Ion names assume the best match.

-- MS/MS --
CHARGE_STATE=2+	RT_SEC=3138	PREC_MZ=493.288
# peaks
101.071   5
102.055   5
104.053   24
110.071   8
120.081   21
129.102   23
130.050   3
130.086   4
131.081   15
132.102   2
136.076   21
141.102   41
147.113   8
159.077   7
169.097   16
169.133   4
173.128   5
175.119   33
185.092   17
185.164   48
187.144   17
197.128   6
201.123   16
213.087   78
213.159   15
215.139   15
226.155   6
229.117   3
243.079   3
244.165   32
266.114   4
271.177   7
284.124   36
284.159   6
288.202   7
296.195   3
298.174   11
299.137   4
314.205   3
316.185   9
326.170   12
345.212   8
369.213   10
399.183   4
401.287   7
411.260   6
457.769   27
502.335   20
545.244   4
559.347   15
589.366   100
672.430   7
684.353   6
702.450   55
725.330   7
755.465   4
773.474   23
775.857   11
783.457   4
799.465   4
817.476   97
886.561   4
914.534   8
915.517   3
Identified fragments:
ion	m/z
y5	589.366
y7	817.476
internal PD	213.087
y6	702.450
a2	141.102
b3	284.124
y1	175.119
y8 2+	457.769
y4	502.335
internal TI-CO	187.144
internal PD-CO	185.092
internal IS	201.123
b2	169.097
internal TI	215.139
internal PDI	326.170
y8	914.534
y2-NH3	271.177
y3	401.287
y2	288.202
internal TI-H2O	197.128
internal IS-CO	173.128
b3-H2O	266.114
y7-H2O	799.465
internal DI	229.117
Matches:
#1 APDISTIIR | 99%
Modifications: none
Monoisotopic mass: 984.5604 Da
Share of listed intensity explained: 61%
Backbone bonds with an ion: 8 of 8
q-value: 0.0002
Specificity: one end was not made by the enzyme
Residues the ladder does not order: none

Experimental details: The sample was taken from Drosophila melanogaster. The peptides come from proteins digested with trypsin. Acquisition: HCD on Q Exactive.